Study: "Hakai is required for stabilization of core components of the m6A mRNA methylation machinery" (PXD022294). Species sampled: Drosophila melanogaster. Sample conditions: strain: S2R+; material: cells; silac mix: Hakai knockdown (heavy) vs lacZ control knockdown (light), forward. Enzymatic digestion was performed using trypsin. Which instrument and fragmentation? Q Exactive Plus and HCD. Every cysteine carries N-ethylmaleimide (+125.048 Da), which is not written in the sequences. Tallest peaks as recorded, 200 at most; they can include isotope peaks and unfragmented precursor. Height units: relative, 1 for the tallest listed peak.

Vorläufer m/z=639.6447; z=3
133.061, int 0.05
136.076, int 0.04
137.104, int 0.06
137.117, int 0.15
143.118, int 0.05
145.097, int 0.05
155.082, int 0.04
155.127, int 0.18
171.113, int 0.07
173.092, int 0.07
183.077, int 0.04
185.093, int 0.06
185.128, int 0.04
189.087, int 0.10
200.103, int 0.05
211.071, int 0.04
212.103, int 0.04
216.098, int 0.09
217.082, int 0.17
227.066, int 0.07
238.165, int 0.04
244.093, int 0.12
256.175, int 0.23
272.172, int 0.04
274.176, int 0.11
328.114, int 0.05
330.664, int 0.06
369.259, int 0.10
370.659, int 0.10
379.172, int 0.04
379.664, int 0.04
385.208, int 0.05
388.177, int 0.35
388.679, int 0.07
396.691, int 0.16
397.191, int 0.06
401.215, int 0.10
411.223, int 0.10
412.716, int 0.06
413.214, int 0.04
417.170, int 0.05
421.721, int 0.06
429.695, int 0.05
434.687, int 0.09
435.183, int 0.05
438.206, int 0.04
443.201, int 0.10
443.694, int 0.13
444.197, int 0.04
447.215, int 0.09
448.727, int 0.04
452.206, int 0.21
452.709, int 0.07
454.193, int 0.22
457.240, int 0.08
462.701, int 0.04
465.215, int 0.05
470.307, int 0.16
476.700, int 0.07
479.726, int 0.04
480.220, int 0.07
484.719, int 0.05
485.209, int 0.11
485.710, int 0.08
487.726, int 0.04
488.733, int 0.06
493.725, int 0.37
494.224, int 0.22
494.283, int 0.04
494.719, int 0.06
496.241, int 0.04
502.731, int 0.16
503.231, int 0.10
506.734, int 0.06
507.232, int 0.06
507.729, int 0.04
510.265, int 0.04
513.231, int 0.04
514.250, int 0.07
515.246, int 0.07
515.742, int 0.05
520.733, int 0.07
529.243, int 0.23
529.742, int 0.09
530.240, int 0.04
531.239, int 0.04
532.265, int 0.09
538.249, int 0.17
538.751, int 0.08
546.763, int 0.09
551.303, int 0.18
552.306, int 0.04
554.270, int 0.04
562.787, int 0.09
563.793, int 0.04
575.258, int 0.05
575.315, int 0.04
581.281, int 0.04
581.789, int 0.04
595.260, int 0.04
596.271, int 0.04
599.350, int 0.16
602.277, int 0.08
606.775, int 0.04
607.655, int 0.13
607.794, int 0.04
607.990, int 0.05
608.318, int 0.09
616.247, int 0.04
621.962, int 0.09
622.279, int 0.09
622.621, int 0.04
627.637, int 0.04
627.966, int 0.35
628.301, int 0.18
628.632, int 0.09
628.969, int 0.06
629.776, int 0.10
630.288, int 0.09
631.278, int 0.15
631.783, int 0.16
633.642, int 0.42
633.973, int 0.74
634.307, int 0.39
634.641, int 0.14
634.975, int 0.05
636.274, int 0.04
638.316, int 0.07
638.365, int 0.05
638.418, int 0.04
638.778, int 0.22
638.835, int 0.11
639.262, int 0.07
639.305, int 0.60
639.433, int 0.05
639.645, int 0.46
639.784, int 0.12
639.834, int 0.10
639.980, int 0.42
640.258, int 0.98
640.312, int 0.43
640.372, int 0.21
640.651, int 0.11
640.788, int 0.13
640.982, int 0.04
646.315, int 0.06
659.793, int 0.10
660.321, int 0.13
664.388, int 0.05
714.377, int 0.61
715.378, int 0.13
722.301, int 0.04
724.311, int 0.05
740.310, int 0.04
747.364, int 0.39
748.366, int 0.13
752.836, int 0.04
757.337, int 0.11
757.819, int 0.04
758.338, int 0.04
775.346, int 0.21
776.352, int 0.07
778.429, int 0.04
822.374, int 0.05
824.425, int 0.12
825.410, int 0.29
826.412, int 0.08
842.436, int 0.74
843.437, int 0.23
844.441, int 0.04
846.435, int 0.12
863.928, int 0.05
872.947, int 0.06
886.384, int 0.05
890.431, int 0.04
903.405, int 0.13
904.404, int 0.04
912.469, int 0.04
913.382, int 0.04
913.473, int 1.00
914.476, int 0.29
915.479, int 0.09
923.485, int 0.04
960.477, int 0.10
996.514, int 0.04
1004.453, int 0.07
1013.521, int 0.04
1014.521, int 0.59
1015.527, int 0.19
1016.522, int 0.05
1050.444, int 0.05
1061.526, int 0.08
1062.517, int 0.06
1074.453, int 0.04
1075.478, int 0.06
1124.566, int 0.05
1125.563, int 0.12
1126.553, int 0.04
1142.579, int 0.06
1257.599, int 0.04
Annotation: 155.127 -> y1 | 256.175 -> y2 | 369.259 -> y3 | 470.307 -> y4 | 599.350 -> y5 | 714.377 -> y6 | 842.436 -> y7 | 421.721 -> y7 2+ | 913.473 -> y8 | 457.240 -> y8 2+ | 1014.521 -> y9 | 1142.579 -> y10 | 1257.599 -> y11 | 822.374 -> y14 2+ | 890.431 -> y15 2+ | 274.176 -> b2 | 532.265 -> b4 | 660.321 -> b5 | 330.664 -> b5 2+ | 775.346 -> b6 | 388.177 -> b6 2+ | 903.405 -> b7 | 452.206 -> b7 2+ | 1004.453 -> b8 | 502.731 -> b8 2+ | 538.249 -> b9 2+ | 602.277 -> b10 2+ | 659.793 -> b11 2+ | 724.311 -> b12 2+ | 137.117 -> y1-H2O | 238.165 -> y2-H2O | 824.425 -> y7-H2O | 825.410 -> y7-NH3 | 412.716 -> y7-H2O 2+ | 448.727 -> y8-NH3 2+ | 996.514 -> y9-H2O | 1124.566 -> y10-H2O | 562.787 -> y10-H2O 2+ | 385.208 -> b3-H2O | 514.250 -> b4-H2O | 757.337 -> b6-H2O | 379.172 -> b6-H2O 2+ | 379.664 -> b6-NH3 2+ | 886.384 -> b7-NH3 | 443.201 -> b7-H2O 2+ | 443.694 -> b7-NH3 2+ | 493.725 -> b8-H2O 2+ | 529.243 -> b9-H2O 2+ | 633.642 -> p-H2O 3+ | 633.973 -> p-NH3 3+ | 639.645 -> p 3+ | 145.097 -> internal TA-CO | 155.082 -> internal TA-H2O | 173.092 -> internal TA | 200.103 -> internal AQ | 216.098 -> internal QD-CO | 244.093 -> internal QD | 388.679 -> b6 2+ isotope | 413.214 -> y7-H2O 2+ isotope | 444.197 -> b7-NH3 2+ isotope | 452.709 -> b7 2+ isotope | 494.224 -> b8-H2O 2+ isotope | 503.231 -> b8 2+ isotope | 529.742 -> b9-H2O 2+ isotope | 530.240 -> b9-H2O 2+ 2nd isotope | 538.751 -> b9 2+ isotope | 634.307 -> p-NH3 3+ isotope | 634.641 -> p-NH3 3+ 2nd isotope | 634.975 -> p-NH3 3+ 3rd isotope | 639.980 -> p 3+ isotope | 640.312 -> p 3+ 2nd isotope | 640.651 -> p 3+ 3rd isotope | 715.378 -> y6 isotope | 758.338 -> b6-H2O isotope | 776.352 -> b6 isotope | 826.412 -> y7-NH3 isotope | 843.437 -> y7 isotope | 844.441 -> y7 2nd isotope | 904.404 -> b7 isotope | 914.476 -> y8 isotope | 915.479 -> y8 2nd isotope | 1015.527 -> y9 isotope | 1016.522 -> y9 2nd isotope
What it could be:
1. HK(+8)EEQDQTAQDETLTK(+8) | 0.99
Calculated monoisotopic mass: 1915.9094 Da
Mass error: +1.5 ppm
Explained intensity: 57%
Bond coverage: 14 of 15